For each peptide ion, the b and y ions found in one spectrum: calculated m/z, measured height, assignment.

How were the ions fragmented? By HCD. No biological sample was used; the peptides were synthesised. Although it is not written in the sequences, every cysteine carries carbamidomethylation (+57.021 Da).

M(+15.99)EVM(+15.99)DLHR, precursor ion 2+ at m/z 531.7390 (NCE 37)
[175.119, 8467] "y1";[277.085, 6221] "b2";[312.178, 5112] "y2";[344.166, 1257] "y5²⁺";[376.154, 4163] "b3"
[393.700, 2466] "y6²⁺";[425.262, 10000] "y3";[458.221, 810] "y7²⁺";[540.289, 7544] "y4";[638.216, 155] "b5"
[687.324, 8149] "y5";[786.393, 5957] "y6";[915.435, 1340] "y7"

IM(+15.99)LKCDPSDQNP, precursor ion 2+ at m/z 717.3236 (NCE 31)
[116.071, 9287] "y1";[230.114, 5449] "y2";[261.127, 10000] "b2";[374.211, 4426] "b3";[481.228, 817] "b8²⁺"
[538.741, 5220] "b9²⁺";[602.770, 8374] "b10²⁺";[657.284, 1039] "y6";[659.792, 4114] "b11²⁺";[660.782, 1379] "y11²⁺"
[777.363, 9131] "b6";[961.448, 2974] "b8";[1076.475, 4148] "b9";[1173.521, 1295] "y10";[1204.534, 4084] "b10"
[1318.577, 1213] "b11";[1320.556, 1046] "y11"

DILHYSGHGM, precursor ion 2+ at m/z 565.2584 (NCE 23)
[150.058, 220] "y1";[207.080, 1362] "y2";[229.118, 3496] "b2";[342.202, 879] "b3";[344.139, 660] "y3"
[394.661, 7158] "y7²⁺";[401.160, 712] "y4";[451.203, 10000] "y8²⁺";[462.222, 7891] "b8²⁺";[479.261, 3303] "b4"
[488.192, 2349] "y5";[490.733, 5933] "b9²⁺";[507.745, 2283] "y9²⁺";[642.325, 1233] "b5";[651.255, 5186] "y6"
[729.357, 389] "b6";[786.378, 785] "b7";[788.314, 4744] "y7";[901.398, 2000] "y8";[923.437, 961] "b8"

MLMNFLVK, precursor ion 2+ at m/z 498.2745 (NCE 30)
[147.113, 2322] "y1";[245.132, 2583] "b2";[246.181, 873] "y2";[359.265, 568] "y3";[432.754, 260] "y7²⁺"
[506.334, 495] "y4";[620.377, 1832] "y5";[751.417, 10000] "y6";[864.501, 4956] "y7"

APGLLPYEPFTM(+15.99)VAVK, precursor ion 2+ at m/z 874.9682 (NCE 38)
[147.113, 1287] "y1";[169.097, 2350] "b2";[226.119, 10000] "b3";[246.181, 974] "y2";[317.218, 1461] "y3"
[339.203, 7046] "b4";[416.287, 1130] "y4";[452.287, 1918] "b5";[454.749, 176] "y8²⁺";[549.340, 129] "b6"
[563.322, 655] "y5";[664.370, 688] "y6";[712.403, 144] "b7";[811.438, 252] "y7";[841.445, 877] "b8"
[908.491, 2437] "y8";[1037.534, 389] "y9";[1085.567, 198] "b10";[1200.597, 210] "y10";[1297.650, 1135] "y11"

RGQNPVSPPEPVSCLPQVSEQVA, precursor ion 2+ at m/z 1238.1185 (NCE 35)
[189.123, 213] "y2";[214.130, 144] "b2";[317.182, 202] "y3";[342.188, 632] "b3";[456.231, 2893] "b4"
[553.284, 540] "b5";[580.296, 457] "b11²⁺";[629.831, 497] "b12²⁺";[632.325, 106] "y6";[652.353, 3044] "b6"
[673.347, 168] "b13²⁺";[739.385, 10000] "b7";[753.362, 201] "b14²⁺";[809.904, 74] "b15²⁺";[836.437, 252] "b8"
[857.436, 826] "y8";[858.430, 447] "b16²⁺";[922.460, 77] "b17²⁺";[933.490, 103] "b9";[971.994, 60] "b18²⁺"
[1062.533, 3794] "b10";[1159.585, 168] "b11";[1258.654, 674] "b12";[1345.686, 303] "b13";[1505.717, 572] "b14"
[1618.801, 799] "b15";[1736.852, 145] "y16"

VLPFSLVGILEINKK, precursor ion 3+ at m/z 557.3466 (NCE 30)
[147.113, 341] "y1";[213.160, 2957] "b2";[275.208, 321] "y2";[316.192, 119] "y5²⁺";[372.734, 1259] "y6²⁺"
[389.251, 859] "y3";[429.276, 180] "y7²⁺";[457.787, 509] "y8²⁺";[502.335, 1272] "y4";[507.321, 443] "y9²⁺"
[544.313, 1351] "b5";[563.863, 347] "y10²⁺";[607.379, 2876] "y11²⁺";[631.377, 2347] "y5";[680.914, 2330] "y12²⁺"
[729.440, 10000] "y13²⁺";[744.461, 2932] "y6";[785.982, 190] "y14²⁺";[857.545, 523] "y7";[914.567, 4404] "y8"
[1013.635, 1863] "y9";[1126.719, 480] "y10";[1213.751, 1477] "y11";[1360.820, 226] "y12"

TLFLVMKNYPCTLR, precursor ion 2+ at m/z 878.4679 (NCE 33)
[175.119, 1175] "y1";[215.139, 7041] "b2";[288.203, 289] "y2";[362.207, 9697] "b3";[389.251, 289] "y3"
[475.292, 3513] "b4";[526.271, 748] "y8²⁺";[549.281, 370] "y4";[574.360, 1400] "b5";[591.792, 587] "y9²⁺"
[641.326, 753] "y10²⁺";[646.334, 4233] "y5";[697.868, 989] "y11²⁺";[705.400, 298] "b6";[771.402, 1409] "y12²⁺"
[809.397, 2639] "y6";[827.944, 198] "y13²⁺";[923.440, 7139] "y7";[947.538, 461] "b8";[1051.535, 5923] "y8"
[1110.602, 376] "b9";[1182.576, 10000] "y9";[1281.644, 4775] "y10";[1394.728, 1815] "y11";[1541.797, 1006] "y12"

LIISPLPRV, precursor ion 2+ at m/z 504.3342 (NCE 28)
[227.175, 7612] "b2";[242.666, 10] "y4²⁺";[274.187, 25] "y2";[291.192, 3401] "y5²⁺";[334.708, 591] "y6²⁺"
[340.259, 991] "b3";[371.240, 754] "y3";[391.250, 194] "y7²⁺";[427.292, 701] "b4";[447.792, 55] "y8²⁺"
[484.324, 233] "y4";[524.344, 44] "b5";[581.377, 6675] "y5";[637.428, 21] "b6";[668.409, 7095] "y6"
[781.493, 10000] "y7";[894.577, 273] "y8"

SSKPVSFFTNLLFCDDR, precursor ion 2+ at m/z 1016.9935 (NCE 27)
[175.119, 1312] "y1";[290.146, 1829] "y2";[303.166, 1135] "b3";[400.219, 412] "b4";[405.173, 540] "y3"
[499.287, 1069] "b5";[565.203, 1486] "y4";[586.320, 580] "b6";[712.272, 2065] "y5";[733.388, 1235] "b7"
[825.356, 2166] "y6";[865.914, 5654] "y14²⁺";[880.456, 745] "b8";[929.961, 4507] "y15²⁺";[938.440, 933] "y7"
[973.477, 568] "y16²⁺";[981.504, 419] "b9";[1052.483, 1545] "y8";[1095.547, 295] "b10";[1153.531, 3320] "y9"
[1208.631, 533] "b11";[1300.599, 3413] "y10";[1321.715, 772] "b12";[1447.667, 2286] "y11";[1468.783, 277] "b13"
[1534.699, 4678] "y12";[1633.768, 695] "y13";[1730.821, 10000] "y14";[1743.841, 747] "b15";[1858.868, 540] "b16"